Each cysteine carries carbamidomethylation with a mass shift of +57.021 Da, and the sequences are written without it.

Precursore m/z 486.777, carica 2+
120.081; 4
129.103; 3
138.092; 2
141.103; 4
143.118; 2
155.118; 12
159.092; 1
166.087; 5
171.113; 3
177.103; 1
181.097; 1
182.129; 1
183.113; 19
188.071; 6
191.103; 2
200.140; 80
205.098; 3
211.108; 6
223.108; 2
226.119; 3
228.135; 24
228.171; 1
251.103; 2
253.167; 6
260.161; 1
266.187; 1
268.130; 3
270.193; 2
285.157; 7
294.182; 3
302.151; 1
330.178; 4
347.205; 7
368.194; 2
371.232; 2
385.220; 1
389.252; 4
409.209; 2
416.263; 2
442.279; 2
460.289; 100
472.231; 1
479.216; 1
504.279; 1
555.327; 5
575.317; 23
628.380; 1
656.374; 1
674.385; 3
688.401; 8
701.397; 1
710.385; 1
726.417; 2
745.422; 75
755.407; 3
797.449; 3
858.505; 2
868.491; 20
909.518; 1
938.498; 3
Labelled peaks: 191.103 y2 +TA | 347.205 y3 +R | 460.289 y4 +I | 575.317 y5 +D | 688.401 y6 +L | 745.422 y7 +G | 858.505 y8 +L | 228.135 b2 +NL | 285.157 b3 +G | 330.178 y3-NH3 | 442.279 y4-H2O | 211.108 b2-NH3 | 268.130 b3-NH3 | 200.140 a2 | 143.118 internal LG-CO | 171.113 internal LG | 270.193 internal IR | 385.220 internal DIR
Potential peptides:
1. NLGLDIRTA (prob. 99%)
Modifications: none | Chemical formula: C41H73N13O14 | Cleavages seen: 7 of 8 | Protein match: Glutamate dehydrogenase (gdh-1, Q23621) | Position in protein: 507-515 | Termini: one end was not made by the enzyme

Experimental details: This sample is of Caenorhabditis elegans origin. Conditions of this sample: strain: syp-4::ha(ie29); gfp::cosa-1(meIs8); genotype: HA-tagged SYP-4, GFP-tagged COSA-1; material: meiotic nuclei from germline; time: young adult (48 hours after L1); medium: peptone-enriched nematode growth medium with E. coli OP50; treatment: bait: anti-HA antibody (SYP-4::HA); extract: anti-HA immunoprecipitation, in-gel digestion. Proteins were digested with chymotrypsin.